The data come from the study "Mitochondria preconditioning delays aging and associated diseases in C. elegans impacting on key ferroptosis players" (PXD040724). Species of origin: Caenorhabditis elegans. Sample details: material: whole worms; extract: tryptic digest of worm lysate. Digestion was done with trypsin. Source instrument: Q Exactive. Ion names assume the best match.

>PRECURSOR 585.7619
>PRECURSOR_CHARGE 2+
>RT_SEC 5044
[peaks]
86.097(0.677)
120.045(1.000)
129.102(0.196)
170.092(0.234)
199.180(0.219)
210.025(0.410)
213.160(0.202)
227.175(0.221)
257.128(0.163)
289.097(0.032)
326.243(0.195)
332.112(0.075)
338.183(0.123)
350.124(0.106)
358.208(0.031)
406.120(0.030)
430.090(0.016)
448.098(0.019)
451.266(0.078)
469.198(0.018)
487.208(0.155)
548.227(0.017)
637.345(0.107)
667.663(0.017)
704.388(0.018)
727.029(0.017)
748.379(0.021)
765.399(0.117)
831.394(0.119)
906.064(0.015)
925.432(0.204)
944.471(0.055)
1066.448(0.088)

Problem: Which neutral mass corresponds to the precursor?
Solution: By the relation M = (m/z − 1.00728) × 2, M is 1169.509 Da.

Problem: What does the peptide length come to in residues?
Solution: It contains 8 residues.

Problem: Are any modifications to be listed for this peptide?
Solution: Yes (carbamidomethylation on C3).

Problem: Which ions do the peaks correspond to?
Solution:
imm L/I: 86.097
y6: 925.432
y2: 338.183
y5: 765.399
y4: 637.345
y3: 451.266
b3: 406.120
y5-NH3: 748.379

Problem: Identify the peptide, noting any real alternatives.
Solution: NMC[Carbamidomethyl]QWIYR 99%

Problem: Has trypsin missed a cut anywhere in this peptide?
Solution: Missed sites: 0.

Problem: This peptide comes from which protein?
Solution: Protein pid-3 (pid-3, O76616), residues 140 to 147.

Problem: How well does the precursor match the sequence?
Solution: m/z (calc) = 585.7628; error = -1.5 ppm.